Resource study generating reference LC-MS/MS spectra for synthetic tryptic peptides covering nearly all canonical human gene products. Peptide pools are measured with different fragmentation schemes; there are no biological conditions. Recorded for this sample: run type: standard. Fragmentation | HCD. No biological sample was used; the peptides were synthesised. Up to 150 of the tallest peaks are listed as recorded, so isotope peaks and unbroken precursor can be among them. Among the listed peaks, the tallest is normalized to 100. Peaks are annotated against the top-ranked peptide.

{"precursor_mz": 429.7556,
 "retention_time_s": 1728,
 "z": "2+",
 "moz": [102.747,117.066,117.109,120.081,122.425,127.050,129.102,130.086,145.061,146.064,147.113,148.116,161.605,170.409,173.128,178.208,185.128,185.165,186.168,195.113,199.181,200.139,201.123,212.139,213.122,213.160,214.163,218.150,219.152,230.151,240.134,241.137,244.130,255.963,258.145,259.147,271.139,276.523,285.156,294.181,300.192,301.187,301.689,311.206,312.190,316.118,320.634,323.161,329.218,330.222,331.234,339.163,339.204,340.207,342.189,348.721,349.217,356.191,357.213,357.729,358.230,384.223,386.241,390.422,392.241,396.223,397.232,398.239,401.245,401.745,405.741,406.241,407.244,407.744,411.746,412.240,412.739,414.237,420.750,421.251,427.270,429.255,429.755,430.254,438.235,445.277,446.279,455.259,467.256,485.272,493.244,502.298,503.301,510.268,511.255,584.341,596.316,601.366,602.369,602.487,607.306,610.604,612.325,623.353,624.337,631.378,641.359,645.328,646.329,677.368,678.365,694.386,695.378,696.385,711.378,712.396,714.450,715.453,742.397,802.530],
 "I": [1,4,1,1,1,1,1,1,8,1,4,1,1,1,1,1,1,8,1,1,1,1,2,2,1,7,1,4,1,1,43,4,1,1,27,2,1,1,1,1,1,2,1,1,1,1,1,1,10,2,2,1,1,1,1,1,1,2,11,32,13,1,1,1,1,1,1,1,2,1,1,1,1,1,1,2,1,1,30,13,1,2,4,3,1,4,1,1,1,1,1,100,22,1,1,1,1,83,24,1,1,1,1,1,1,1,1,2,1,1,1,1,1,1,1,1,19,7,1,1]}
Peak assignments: 147.11 [y1 +K]; 218.15 [y2 +A]; 331.23 [y3 +L]; 445.28 [y4 +N]; 502.30 [y5 +G]; 601.37 [y6 +V]; 301.19 [y6 2+]; 714.45 [y7 +L]; 357.73 [y7 2+]; 401.25 [y8 2+ +S]; 145.06 [b2 +GS]; 258.15 [b3 +L]; 357.21 [b4 +V]; 414.24 [b5 +G]; 641.36 [b7 +NL]; 712.40 [b8 +A]; 129.10 [y1-H2O]; 130.09 [y1-NH3]; 200.14 [y2-H2O]; 201.12 [y2-NH3]; 485.27 [y5-NH3]; 584.34 [y6-NH3]; 349.22 [y7-NH3 2+]; 392.24 [y8-H2O 2+]; 127.05 [b2-H2O]; 240.13 [b3-H2O]; 339.20 [b4-H2O]; 396.22 [b5-H2O]; 510.27 [b6-H2O]; 511.26 [b6-NH3]; 623.35 [b7-H2O]; 624.34 [b7-NH3]; 694.39 [b8-H2O]; 695.38 [b8-NH3]; 117.07 [a2]; 230.15 [a3]; 329.22 [a4]; 386.24 [a5]; 420.75 [precursor-H2O 2+]; 429.76 [precursor 2+]; 185.13 [internal LA]; 185.17 [internal LV-CO]; 213.16 [internal LV]; 271.14 [internal VGN]; 285.16 [internal GNL]; 300.19 [internal SLV]; 356.19 [internal GNLA]; 384.22 [internal LVGN]; 146.06 [b2 13C]; 148.12 [y1 13C]; 186.17 [internal LV-CO 13C]; 214.16 [internal LV 13C]; 219.15 [y2 13C]; 241.14 [b3-H2O 13C]; 259.15 [b3 13C]; 301.69 [y6 2+ 13C]; 330.22 [a4 13C]; 340.21 [b4-H2O 13C]; 358.23 [y7 2+ 13C]; 401.75 [y8 2+ 13C]; 421.25 [precursor-H2O 2+ 13C]; 430.25 [precursor 2+ 13C]; 446.28 [y4 13C]; 503.30 [y5 13C]; 602.37 [y6 13C]; 696.39 [b8-NH3 13C]; 715.45 [y7 13C]
Ranking: {"GSLVGNLAK": 0.99}
Modified residues: none | Precursor error: -0.5 ppm | Share of listed intensity explained: 95% | Backbone bonds with an ion: 8 of 8 | Measured neutral mass: 857.497 Da